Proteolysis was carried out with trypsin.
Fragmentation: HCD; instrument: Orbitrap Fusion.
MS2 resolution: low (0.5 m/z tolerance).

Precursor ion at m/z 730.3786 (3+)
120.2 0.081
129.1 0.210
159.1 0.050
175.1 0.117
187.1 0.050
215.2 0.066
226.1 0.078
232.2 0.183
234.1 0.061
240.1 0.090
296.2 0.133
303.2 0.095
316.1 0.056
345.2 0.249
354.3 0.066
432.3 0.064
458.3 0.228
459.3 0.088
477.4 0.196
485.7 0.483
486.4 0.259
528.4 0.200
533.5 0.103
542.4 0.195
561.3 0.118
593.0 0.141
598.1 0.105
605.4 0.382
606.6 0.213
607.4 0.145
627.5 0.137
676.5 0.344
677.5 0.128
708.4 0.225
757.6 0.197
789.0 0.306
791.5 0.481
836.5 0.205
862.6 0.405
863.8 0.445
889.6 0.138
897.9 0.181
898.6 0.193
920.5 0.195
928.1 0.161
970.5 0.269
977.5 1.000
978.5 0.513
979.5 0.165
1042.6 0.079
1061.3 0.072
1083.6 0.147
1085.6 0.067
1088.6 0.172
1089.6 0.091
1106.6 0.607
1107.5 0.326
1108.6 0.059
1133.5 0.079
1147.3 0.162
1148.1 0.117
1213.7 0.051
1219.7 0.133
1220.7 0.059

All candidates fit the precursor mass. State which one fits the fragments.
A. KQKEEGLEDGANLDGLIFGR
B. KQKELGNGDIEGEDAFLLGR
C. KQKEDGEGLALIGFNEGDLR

B fits best. The b and y ion matches total 7 for A, 21 for B and 4 for C.

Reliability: 0.99
Fragment matches:
m/z 129.1: b2²⁺
m/z 175.1: y1
m/z 215.2: y2-NH3
m/z 232.2: y2
m/z 303.2: y5²⁺
m/z 345.2: y3
m/z 458.3: y4
m/z 459.3: y4 iso1
m/z 485.7: b9²⁺
m/z 533.5: b10-H2O²⁺
m/z 542.4: b10²⁺
m/z 605.4: y5
m/z 627.5: b5
m/z 676.5: y6
m/z 677.5: y6 iso1
m/z 757.6: b14²⁺
m/z 791.5: y7
m/z 920.5: y8
m/z 970.5: b9
m/z 977.5: y9
m/z 978.5: y9 iso1
m/z 1083.6: b10
m/z 1088.6: y10-H2O
m/z 1089.6: y10-H2O iso1
m/z 1106.6: y10
m/z 1107.5: y10 iso1
m/z 1219.7: y11
m/z 1220.7: y11 iso1